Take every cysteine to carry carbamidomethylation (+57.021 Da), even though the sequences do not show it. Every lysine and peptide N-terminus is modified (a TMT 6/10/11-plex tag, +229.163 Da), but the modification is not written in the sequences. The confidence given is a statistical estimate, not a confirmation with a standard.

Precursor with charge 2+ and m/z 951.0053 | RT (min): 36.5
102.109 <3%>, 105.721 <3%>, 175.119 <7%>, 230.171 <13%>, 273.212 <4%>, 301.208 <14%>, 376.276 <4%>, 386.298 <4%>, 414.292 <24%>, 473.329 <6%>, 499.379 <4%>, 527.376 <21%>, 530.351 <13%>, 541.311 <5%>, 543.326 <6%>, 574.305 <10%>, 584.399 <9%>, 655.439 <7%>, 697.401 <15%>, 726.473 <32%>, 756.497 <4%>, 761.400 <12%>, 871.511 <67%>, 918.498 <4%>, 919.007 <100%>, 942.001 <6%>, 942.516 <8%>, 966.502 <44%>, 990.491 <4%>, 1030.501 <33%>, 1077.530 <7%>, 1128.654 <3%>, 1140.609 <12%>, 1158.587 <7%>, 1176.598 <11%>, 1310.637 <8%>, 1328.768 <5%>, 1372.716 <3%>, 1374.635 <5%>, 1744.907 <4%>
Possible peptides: {"ALIGATDPGDAM[Oxidation]PGTIR": "99%"}
Modified residues: oxidation on M12
Chemical formula: C78[13C]4H138N21[15N]O27S
Calculated mass: 1899.9927 Da
Mass error: +1.8 ppm
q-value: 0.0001
Order not shown by the fragments: T6-D7, P8-D10, A11-M12, P13-I16
Labelled peaks:
919.007  precursor-CH4SO(2+)
871.511  b7
966.502  y10-CH4SO
1030.501  y10
414.292  b2
527.376  b3
697.401  y7-CH4SO
301.208  b1
230.171  intact tag
761.400  y7
1140.609  b10
584.399  b4
1310.637  y14-CH4SO
655.439  b5
175.119  y1
942.001  precursor-H2O(2+)
543.326  y5
1374.635  y14
273.212  a1
386.298  a2
499.379  a3
Likely also present: SAADSISESVPVGPK [z=2] - y1 376.276, y2 473.329, y3 530.351, b4 574.305, y5 726.473, b8 990.491, b9 1077.530, y9 1128.654, b10 1176.598, y11 1328.768, b12 1372.716

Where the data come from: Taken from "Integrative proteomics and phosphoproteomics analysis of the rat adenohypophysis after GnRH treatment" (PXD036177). Taxon: Rattus norvegicus. The peptides come from proteins digested with trypsin. How were the spectra acquired? On Q Exactive HF, using HCD.